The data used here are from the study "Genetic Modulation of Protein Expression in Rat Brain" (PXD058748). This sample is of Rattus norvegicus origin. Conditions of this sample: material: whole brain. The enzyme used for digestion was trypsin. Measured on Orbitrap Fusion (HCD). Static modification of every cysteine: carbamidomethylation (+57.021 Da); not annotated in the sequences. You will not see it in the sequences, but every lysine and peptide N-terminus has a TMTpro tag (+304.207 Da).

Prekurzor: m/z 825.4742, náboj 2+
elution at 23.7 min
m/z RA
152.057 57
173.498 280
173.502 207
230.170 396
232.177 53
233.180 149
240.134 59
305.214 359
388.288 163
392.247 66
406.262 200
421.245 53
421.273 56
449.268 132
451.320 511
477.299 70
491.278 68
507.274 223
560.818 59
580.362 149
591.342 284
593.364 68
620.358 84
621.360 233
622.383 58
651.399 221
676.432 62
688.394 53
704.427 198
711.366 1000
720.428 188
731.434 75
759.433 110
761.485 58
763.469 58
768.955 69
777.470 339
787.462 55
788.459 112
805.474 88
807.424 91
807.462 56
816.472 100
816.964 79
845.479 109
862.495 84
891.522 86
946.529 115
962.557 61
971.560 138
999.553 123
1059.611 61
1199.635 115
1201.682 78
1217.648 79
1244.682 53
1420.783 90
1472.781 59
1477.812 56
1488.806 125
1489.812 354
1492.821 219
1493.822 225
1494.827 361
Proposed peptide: TANLTGHAEK - 99%
Mods: only the fixed ones; Error: -3.3 ppm; Intensity explained: 35%; Measured neutral mass: 1648.934 Da; Order not shown by the fragments: none
Peak identities:
ion	m/z
whole tag	305.214
b1	406.262
y1	451.320
b2	477.299
b7-H2O++	491.278
y2	580.362
b3	591.342
y3	651.399
a4	676.432
b4	704.427
b5-H2O	787.462
y4	788.459
b5	805.474
p-H2O++	816.472
p-NH3++	816.964
y5	845.479
b6	862.495
y6	946.529
a7	971.560
b7	999.553
y7	1059.611
b9	1199.635
y9	1244.682